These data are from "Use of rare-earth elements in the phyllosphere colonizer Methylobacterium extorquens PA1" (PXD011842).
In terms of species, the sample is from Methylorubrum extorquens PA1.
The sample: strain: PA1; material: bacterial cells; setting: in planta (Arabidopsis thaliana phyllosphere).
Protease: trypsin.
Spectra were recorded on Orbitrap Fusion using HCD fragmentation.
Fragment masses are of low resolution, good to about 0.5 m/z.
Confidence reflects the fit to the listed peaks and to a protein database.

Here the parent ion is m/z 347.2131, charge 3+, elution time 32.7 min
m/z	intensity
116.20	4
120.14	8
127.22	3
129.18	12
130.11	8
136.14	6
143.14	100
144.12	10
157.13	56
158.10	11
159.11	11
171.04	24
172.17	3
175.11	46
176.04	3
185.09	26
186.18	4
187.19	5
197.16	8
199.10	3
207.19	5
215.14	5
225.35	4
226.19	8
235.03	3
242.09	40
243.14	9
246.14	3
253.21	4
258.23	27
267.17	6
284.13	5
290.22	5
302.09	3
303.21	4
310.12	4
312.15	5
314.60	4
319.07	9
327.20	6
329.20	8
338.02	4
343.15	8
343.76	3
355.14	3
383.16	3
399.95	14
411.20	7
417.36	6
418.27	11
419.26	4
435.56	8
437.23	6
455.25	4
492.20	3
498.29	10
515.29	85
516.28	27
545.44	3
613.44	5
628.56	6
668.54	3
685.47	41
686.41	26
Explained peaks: 143.14: a2+; 157.13: y1-H2O+; 171.04: b2+; 175.11: y1+; 242.09: b3+; 258.23: y4++; 290.22: y2+; 343.15: y6++; 355.14: b4+; 399.95: y7++; 418.27: y3+; 419.26: y3+ isotope; 435.56: y8++; 498.29: y4-NH3+; 515.29: y4+; 516.28: y4+ isotope; 685.47: y6+
Putative IDs:
  AVALGLPKDR [confident, 99%]
Modifications: none
Calculated mass: 1038.6186 Da
Precursor mass error: -1.1 ppm
Explained intensity: 63%
Protein: 4-hydroxy-3-methylbut-2-en-1-yl diphosphate synthase (flavodoxin) (ispG, A0A2N9AUL0)
Neutral mass: 1038.617 Da
Stretches of unproven order: A1-V2, G5-L6